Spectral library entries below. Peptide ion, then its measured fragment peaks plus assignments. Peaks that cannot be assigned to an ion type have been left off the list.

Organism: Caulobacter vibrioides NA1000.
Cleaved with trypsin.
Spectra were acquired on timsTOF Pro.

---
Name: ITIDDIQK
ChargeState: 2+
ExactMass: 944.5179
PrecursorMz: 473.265
peaks:
  215.140: 46  # b2
  257.160: 69  # y2-H2O
  258.143: 69  # y2-NH3
  275.170: 255  # y2
  310.208: 42  # b3-H2O
  344.146: 241  # IDD internal
  388.258: 35  # y3
  445.194: 140  # TIDD internal
  457.227: 28  # IDDI internal
  503.287: 225  # y4
  540.261: 105  # b5-H2O
  558.271: 78  # b5
  618.310: 466  # y5
  713.385: 42  # y6-H2O
  714.364: 46  # y6-NH3
  731.392: 999  # y6
  814.416: 124  # y7-H2O
  832.440: 698  # y7
Match confidence: 99%

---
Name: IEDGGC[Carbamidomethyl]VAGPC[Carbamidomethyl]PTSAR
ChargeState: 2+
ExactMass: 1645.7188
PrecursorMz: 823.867
peaks:
  302.101: 18  # EDG internal
  333.187: 33  # y3
  374.153: 44  # GGC[Carbamidomethyl]V internal
  390.108: 51  # DGGC[Carbamidomethyl] internal
  415.184: 33  # b4
  531.286: 199  # y5
  604.244: 30  # a6
  632.237: 95  # b6
  645.291: 24  # y13²⁺
  691.311: 25  # y6
  713.287: 68  # b7-H2O
  731.304: 123  # b7
  767.320: 38  # y15²⁺
  788.368: 159  # y7
  802.343: 127  # b8
  845.386: 444  # y8
  859.374: 51  # b9
  916.432: 285  # y9
  1015.491: 30  # y10
  1232.567: 18  # y12
  1289.597: 16  # y13
  1404.607: 115  # y14
  1646.727: 999  # parent
Match confidence: 99%